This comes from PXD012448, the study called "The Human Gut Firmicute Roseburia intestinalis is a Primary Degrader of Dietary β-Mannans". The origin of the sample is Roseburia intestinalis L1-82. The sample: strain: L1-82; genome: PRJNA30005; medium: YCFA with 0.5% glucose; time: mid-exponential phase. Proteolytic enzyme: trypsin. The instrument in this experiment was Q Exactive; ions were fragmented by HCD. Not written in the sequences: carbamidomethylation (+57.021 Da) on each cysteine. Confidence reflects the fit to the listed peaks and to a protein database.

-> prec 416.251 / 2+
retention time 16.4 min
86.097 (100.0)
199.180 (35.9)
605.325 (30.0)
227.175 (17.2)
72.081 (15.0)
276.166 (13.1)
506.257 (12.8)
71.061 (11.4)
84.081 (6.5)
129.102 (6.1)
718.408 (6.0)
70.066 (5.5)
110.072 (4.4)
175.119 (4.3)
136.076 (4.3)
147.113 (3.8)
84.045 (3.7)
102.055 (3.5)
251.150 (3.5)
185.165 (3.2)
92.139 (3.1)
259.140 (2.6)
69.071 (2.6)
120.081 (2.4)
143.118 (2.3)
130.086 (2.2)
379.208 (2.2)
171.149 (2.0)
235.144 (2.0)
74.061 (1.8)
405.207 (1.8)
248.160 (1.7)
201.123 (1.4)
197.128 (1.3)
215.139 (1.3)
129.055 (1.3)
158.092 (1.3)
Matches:
#1 ILVTETR (99%)
Calculated mass: 830.4862 Da
Bond coverage: 6 of 6
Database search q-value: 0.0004
Organism: Roseburia intestinalis
Precursor neutral mass: 830.487 Da
Residues the ladder does not order: none
Peak assignments: 72.08 is imm(V) | 74.06 is imm(T) | 84.05 is imm(E-H2O) | 86.10 is imm(L/I) | 102.06 is imm(E) | 158.09 is y1-NH3 | 175.12 is y1 | 199.18 is a2 | 201.12 is internal VT | 227.18 is b2 | 259.14 is y2-NH3 | 276.17 is y2 | 405.21 is y3 | 506.26 is y4 | 605.33 is y5 | 718.41 is y6